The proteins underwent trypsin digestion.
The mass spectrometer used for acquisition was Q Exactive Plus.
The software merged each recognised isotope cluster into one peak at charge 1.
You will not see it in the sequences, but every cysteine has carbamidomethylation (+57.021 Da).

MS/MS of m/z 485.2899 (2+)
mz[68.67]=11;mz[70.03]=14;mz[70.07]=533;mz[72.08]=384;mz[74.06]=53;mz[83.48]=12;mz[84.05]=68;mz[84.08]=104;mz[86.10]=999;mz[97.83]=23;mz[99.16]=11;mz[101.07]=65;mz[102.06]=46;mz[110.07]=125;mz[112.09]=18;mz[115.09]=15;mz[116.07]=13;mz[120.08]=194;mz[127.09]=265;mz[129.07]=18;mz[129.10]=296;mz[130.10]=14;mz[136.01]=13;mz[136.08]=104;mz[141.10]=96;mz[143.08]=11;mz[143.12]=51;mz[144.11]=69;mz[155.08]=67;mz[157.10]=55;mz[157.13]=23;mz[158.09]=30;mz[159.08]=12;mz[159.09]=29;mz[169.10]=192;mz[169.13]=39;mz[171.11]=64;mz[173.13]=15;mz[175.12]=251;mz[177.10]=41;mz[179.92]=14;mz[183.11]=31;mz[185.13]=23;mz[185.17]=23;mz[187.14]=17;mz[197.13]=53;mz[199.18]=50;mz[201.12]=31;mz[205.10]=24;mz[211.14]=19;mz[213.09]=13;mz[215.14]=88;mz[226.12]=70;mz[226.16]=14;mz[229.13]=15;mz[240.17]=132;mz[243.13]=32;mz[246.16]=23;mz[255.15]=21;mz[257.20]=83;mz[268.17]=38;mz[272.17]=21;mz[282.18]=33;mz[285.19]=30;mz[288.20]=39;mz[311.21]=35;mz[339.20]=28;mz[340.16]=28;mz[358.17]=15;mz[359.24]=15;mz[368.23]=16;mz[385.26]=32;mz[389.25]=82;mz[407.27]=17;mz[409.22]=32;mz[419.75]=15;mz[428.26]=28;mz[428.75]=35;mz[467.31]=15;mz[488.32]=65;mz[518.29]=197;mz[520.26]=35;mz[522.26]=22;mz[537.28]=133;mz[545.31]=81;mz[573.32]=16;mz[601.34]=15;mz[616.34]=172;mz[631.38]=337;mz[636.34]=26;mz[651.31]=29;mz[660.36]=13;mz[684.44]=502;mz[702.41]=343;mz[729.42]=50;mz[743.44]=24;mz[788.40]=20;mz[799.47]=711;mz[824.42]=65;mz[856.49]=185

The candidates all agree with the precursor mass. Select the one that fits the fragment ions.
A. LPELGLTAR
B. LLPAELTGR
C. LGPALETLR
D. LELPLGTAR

C = LGPALETLR. The b and y ions that match come to 5 for A, 3 for B, 12 for C and 5 for D.

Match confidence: 99%
What each peak is: 70.07 imm P, 74.06 imm T, 84.05 imm E-H2O, 86.10 imm L/I, 102.06 imm E, 112.09 imm R-NH3, 127.09 GP-CO internal, 141.10 PA-CO internal, 143.12 a2, 155.08 GP internal, 157.13 AL-CO internal, 158.09 y1-NH3, 169.10 PA internal, 171.11 b2, 175.12 y1, 185.13 AL internal, 187.14 TL-CO internal, 197.13 TL-H2O internal, 215.14 TL internal, 226.12 GPA internal, 240.17 a3, 243.13 LE internal, 268.17 b3, 282.18 PAL internal, 288.20 y2, 311.21 a4, 339.20 b4, 389.25 y3, 428.75 y8++, 518.29 y4, 631.38 y5, 702.41 y6, 799.47 y7, 856.49 y8